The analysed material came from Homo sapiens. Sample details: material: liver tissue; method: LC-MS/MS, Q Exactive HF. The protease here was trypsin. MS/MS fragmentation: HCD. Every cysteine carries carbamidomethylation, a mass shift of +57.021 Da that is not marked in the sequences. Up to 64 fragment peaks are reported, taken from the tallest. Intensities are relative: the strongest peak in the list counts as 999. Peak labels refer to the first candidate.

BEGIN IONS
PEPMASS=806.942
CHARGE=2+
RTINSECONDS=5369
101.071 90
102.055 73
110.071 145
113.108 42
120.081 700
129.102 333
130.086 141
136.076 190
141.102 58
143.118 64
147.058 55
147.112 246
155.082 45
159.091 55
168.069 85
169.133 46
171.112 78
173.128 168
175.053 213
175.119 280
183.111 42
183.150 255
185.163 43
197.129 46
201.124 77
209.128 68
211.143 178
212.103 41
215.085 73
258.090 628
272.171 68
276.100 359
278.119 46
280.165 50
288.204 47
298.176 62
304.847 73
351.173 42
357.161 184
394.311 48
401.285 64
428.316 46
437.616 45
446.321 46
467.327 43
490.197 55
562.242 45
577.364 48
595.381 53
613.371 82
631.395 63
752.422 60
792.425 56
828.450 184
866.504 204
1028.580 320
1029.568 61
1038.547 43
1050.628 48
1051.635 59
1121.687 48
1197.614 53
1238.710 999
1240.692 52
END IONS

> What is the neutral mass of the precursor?
Take the m/z, subtract 1.00728, multiply what remains by 2, and you get 1611.869 Da.

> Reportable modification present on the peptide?
Yes. The peptide carries the following: carbamylation on the N-terminus.

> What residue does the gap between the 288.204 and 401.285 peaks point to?
The peaks are 113.081 apart, matching leucine or isoleucine (L/I) with residue mass 113.084.

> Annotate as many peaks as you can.
- y_11, 1238.710
- b_2-H2O, 258.090
- b_2, 276.100
- y_9, 1028.580
- y_1, 175.119
- internal PI-CO, 183.150
- b_1, 175.053
- b_3-H2O, 357.161
- y_7, 828.450
- internal PI, 211.143
- internal TV-CO, 173.128
- y_5, 613.371
- internal TV, 201.124
- y_3, 401.285
- internal TVP, 298.176
- a_1, 147.058
- internal TVP-H2O, 280.165
- y_2, 288.204
- internal VP-CO, 169.133
- internal VP, 197.129
- internal TV-H2O, 183.111
- internal NP, 212.103

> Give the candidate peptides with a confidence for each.
1. [+43.0058]-MTVPISITNPDLLR [confident, 99%]

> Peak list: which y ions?
y1, y2, y3, y5, y7, y9 and y11.

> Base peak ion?
That's y_11 at m/z 1238.710, in other words the last 11 residues (PISITNPDLLR), charge 1+.

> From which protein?
Acetyl-CoA carboxylase 2 (ACACB, O00763), residues 1335 to 1348.

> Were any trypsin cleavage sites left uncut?
None present.